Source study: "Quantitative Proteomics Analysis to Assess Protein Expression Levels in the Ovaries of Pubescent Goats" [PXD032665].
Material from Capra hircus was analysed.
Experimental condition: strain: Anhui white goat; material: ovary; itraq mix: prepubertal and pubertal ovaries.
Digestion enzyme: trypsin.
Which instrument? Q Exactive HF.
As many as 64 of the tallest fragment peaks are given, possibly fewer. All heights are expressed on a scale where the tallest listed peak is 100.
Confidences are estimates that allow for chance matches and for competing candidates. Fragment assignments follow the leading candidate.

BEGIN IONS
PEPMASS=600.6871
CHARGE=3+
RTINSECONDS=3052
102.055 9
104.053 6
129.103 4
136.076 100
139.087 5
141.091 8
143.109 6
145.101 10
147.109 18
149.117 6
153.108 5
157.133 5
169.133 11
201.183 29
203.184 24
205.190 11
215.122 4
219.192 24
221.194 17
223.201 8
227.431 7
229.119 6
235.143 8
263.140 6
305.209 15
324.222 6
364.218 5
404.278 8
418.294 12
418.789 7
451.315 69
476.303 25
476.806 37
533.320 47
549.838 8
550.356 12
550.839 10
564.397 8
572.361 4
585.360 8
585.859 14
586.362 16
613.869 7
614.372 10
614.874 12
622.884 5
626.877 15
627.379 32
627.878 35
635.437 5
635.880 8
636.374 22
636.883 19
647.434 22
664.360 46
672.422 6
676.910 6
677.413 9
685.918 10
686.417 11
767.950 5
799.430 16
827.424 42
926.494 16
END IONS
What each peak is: 451.32 (y1 +K[iTRAQ8plex]), 647.43 (y3 +PV), 324.22 (y3(2+)), 418.29 (b1 +[iTRAQ8plex]-L), 533.32 (b2 +D), 664.36 (b3 +M), 827.42 (b4 +Y), 926.49 (b5 +V), 799.43 (a4), 104.05 (imm M), 136.08 (imm Y), 305.21 (intact tag)
Shortlist:
#1 [iTRAQ8plex]-LDMYVLNPVK[iTRAQ8plex] [high]
PTMs: an iTRAQ 8-plex tag on the N-terminus and an iTRAQ 8-plex tag on K10
Elemental formula: C69[13C]14H138N18[15N]2O21S
Calculated monoisotopic mass: 1799.0477 Da
Error: -4.5 ppm
Neutral mass: 1799.039 Da
Residues the ladder does not order: L6-N7, P8-V9